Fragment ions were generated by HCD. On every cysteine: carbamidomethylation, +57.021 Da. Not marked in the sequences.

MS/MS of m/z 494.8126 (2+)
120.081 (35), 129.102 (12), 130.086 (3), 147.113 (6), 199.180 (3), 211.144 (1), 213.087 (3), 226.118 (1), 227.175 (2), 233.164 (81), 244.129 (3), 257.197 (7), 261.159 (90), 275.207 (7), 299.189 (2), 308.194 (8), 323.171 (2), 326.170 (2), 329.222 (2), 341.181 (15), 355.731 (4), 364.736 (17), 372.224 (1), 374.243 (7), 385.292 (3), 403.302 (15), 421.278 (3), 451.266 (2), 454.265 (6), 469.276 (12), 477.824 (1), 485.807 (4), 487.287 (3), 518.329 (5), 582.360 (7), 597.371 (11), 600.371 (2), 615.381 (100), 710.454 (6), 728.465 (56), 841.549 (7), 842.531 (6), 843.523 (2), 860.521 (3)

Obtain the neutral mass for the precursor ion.
Evaluating 2 × (m/z − 1.00728) gives 987.611 Da.

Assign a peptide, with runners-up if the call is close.
* FLLPDKKK | 99%

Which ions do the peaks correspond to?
{"imm. F": 120.081, "y1-H2O+": 129.102, "y1-NH3+": 130.086, "y1+": 147.113, "int LL-CO": 199.180, "int LP": 211.144, "int PD": 213.087, "int LL": 227.175, "a2+": 233.164, "int DK": 244.129, "y2-H2O+": 257.197, "b2+": 261.159, "y2+": 275.207, "y5-H2O++": 299.189, "y5++": 308.194, "int LPD": 326.170, "int PDK": 341.181, "y6-H2O++": 355.731, "y6++": 364.736, "int DKK": 372.224, "b3+": 374.243, "y3-H2O+": 385.292, "y3+": 403.302, "y7++": 421.278, "int LPDK": 454.265, "int PDKK": 469.276, "p-H2O++": 485.807, "y4+": 518.329, "y5-H2O+": 597.371, "y5+": 615.381, "y6-H2O+": 710.454, "y6+": 728.465, "y7+": 841.549}

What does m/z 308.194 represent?
At m/z 308.194 the ion is y5++, which denotes the last 5 residues (PDKKK), charge 2+.

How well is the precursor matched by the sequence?
Computed m/z 494.8131, giving -1.1 ppm error.

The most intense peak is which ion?
The signal at m/z 615.381 is annotated y5+: the last 5 residues (PDKKK), charge 1+.

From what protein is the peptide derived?
Synaptotagmin-1 (SYT1, P21579), residues 185 to 192 (other genes whose proteins hold it: 1).